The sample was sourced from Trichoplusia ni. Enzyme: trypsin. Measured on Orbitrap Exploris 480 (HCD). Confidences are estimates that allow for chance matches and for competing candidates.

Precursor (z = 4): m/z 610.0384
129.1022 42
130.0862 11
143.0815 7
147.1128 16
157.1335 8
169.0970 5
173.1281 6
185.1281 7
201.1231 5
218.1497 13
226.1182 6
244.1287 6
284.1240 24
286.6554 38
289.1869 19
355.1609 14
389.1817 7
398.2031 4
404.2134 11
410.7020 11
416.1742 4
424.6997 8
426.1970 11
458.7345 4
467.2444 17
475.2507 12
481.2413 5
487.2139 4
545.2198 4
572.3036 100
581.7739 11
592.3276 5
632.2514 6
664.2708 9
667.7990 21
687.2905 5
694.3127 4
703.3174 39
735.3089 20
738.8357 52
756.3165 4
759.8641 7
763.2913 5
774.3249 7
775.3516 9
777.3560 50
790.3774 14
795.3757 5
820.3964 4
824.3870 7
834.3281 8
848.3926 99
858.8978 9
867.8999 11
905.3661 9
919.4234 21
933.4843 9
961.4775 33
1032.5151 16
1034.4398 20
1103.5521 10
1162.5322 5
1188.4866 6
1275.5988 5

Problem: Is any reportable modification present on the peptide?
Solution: No.

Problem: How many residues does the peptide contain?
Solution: Its length is 24 residues.

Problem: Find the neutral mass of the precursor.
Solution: Result 2436.124 Da; calc: (m/z − 1.00728) × 4.

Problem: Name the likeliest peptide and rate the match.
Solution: LSSRSMDALAAGDKDESMPADAAK
Certainty: very strong

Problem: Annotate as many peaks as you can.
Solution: [(129.1022, "y1-H2O"), (130.0862, "y1-NH3"), (143.0815, "internal-AA"), (147.1128, "y1"), (157.1335, "internal-AL-CO"), (169.0970, "internal-PA"), (173.1281, "a2"), (185.1281, "internal-AL"), (201.1231, "b2"), (218.1497, "y2"), (244.1287, "internal-DK"), (284.1240, "internal-PAD"), (286.6554, "y6^2"), (289.1869, "y3"), (355.1609, "internal-PADA"), (389.1817, "b7^2"), (404.2134, "y4"), (416.1742, "internal-GDKD"), (424.6997, "b8^2"), (426.1970, "internal-PADAA"), (475.2507, "y5"), (481.2413, "b9^2"), (572.3036, "y6"), (581.7739, "y11^2"), (667.7990, "y13^2"), (694.3127, "y14-H2O^2"), (703.3174, "y14^2"), (738.8357, "y15^2"), (759.8641, "b15^2"), (775.3516, "y23^3"), (777.3560, "b7"), (790.3774, "y8"), (795.3757, "y16^2"), (820.3964, "a8"), (824.3870, "b16^2"), (848.3926, "b8"), (858.8978, "b17-H2O^2"), (867.8999, "b17^2"), (919.4234, "y9"), (933.4843, "a9"), (961.4775, "b9"), (1032.5151, "b10"), (1034.4398, "y10"), (1103.5521, "b11"), (1162.5322, "y11"), (1275.5988, "b13")]

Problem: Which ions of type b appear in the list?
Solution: b2, b7, b8, b9, b10, b11, b13, b15, b16 and b17.